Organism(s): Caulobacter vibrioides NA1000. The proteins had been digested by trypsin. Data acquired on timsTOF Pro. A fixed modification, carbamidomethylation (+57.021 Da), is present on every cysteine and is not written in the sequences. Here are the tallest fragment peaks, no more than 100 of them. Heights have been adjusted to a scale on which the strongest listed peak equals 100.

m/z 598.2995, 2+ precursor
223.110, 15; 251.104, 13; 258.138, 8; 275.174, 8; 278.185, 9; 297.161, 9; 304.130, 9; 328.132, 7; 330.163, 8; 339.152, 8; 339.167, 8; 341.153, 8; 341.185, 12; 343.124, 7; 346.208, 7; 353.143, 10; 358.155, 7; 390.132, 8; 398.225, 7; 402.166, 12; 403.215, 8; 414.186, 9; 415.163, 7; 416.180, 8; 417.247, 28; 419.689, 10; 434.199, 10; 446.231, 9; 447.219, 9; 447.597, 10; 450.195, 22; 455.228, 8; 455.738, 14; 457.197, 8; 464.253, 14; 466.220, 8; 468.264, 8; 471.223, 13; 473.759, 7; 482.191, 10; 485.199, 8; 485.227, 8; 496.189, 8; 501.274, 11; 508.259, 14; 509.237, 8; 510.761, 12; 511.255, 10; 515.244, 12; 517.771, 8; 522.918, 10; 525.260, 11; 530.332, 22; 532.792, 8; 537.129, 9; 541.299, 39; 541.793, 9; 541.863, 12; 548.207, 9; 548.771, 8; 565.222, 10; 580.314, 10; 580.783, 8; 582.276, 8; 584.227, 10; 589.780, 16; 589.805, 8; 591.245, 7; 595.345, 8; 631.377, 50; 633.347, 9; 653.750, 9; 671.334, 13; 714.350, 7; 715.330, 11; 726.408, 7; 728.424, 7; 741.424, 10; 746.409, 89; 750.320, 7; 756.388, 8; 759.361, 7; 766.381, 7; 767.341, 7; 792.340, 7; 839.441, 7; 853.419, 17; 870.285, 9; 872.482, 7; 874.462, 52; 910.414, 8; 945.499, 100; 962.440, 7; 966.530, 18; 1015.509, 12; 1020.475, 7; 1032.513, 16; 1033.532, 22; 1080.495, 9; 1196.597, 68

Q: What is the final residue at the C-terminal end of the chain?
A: K, that is, lysine.

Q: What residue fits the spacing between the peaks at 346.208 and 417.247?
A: Between the peaks lies a gap of 71.039, matching alanine (A), for which the residue mass is 71.037.

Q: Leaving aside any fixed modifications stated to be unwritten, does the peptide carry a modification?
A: No.

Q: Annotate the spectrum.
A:
  275.174 y_2 +QK
  346.208 y_3 +A
  417.247 y_4 +A
  530.332 y_5 +I
  631.377 y_6 +T
  746.409 y_7 +D
  874.462 y_8 +Q
  945.499 y_9 +A
  1032.513 y_10 +S
  251.104 b_2 +YS
  450.195 b_4 +AQ
  565.222 b_5 +D
  464.253 y_9-H2O++
  1015.509 y_10-NH3
  508.259 y_10-NH3++
  304.130 b_3-H2O
  548.207 b_5-NH3
  223.110 a_2
  589.780 precursor-NH3++
  330.163 int(DTI)
  416.180 int(AQDT)

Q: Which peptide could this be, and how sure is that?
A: YSAQDTIAAQK
Confidence: near certain, 99%

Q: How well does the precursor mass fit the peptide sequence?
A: Expected m/z 598.3013; deviation -3.0 ppm.

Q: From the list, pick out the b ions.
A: b2, b4 and b5.

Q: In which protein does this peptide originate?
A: Urea carboxylase-associated protein 1 (CCNA_01904, A0A0H3C922), residues 58 to 68.

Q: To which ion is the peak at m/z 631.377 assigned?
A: m/z 631.377: y_6, the last 6 residues (TIAAQK), charge 1+.